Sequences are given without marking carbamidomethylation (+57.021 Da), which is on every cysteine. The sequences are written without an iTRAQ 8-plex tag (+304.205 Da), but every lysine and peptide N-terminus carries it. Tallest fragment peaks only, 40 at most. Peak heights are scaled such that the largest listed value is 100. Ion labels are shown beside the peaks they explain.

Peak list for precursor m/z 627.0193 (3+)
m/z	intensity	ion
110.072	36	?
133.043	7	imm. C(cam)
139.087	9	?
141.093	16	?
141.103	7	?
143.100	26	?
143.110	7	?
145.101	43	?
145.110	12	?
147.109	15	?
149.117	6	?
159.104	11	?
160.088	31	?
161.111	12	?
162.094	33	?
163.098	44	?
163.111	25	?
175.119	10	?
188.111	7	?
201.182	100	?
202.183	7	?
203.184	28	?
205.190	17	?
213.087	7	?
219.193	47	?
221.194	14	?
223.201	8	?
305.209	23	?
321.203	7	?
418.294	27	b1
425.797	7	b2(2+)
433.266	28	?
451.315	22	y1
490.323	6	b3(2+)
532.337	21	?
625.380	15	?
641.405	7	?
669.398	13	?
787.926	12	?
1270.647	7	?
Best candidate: LKECCEK
Estimated confidence: 60%
Alternative assignments: IKECCEK (30%)

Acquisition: The sample under study is from Homo sapiens. Experimental condition: material: uterosacral ligament connective tissue. Digested with trypsin. Tandem mass spectra were obtained on Q Exactive.